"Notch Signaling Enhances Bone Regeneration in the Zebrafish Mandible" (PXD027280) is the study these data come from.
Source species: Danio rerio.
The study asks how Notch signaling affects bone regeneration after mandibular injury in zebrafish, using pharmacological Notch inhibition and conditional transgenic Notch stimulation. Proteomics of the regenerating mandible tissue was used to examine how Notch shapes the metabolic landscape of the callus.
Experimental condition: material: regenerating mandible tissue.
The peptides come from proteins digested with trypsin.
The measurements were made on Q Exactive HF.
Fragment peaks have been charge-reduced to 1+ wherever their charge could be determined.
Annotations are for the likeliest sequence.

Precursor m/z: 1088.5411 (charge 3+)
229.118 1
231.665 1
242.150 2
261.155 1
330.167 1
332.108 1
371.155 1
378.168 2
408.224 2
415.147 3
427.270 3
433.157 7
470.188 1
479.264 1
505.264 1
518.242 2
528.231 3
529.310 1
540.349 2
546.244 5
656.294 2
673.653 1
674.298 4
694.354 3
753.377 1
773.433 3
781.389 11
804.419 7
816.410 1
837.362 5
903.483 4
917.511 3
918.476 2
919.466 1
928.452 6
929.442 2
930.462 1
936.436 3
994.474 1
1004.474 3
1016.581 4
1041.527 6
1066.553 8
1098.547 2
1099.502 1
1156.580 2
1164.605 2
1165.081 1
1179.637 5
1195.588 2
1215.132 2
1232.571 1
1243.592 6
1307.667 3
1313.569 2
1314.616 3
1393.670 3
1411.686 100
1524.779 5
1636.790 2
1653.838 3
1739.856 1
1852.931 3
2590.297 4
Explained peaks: y14+ (1411.686); y8+ (781.389); b4+ (433.157); y10+ (1041.527); y12+ (1243.592); y9+ (928.452); y15+ (1524.779); b7+ (837.362); b5+ (546.244); b6+ (674.298); y23+ (2590.297); y7+ (694.354); y14-H2O+ (1393.670); b5-H2O+ (528.231); b15+ (1852.931); y13+ (1314.616); b4-H2O+ (415.147); b8+ (936.436); y21++ (1164.605); a5+ (518.242); y4+ (408.224); b11+ (1313.569); b6-H2O+ (656.294); internal VYD (378.168); internal LQ (242.150); y11+ (1156.580); internal LK(cam)QI (540.349); b14+ (1739.856); internal DL (229.118); b9+ (1099.502); y3+ (261.155); internal PASD (371.155); internal DTD (332.108); y5+ (479.264); y17++ (919.466); internal TDL (330.167)
Proposed peptide: TDTDLQYVYDVLK(cam)QIPASDLFSSQAFGGK (70%); else none of these (30%)
Observed mass: 3262.601 Da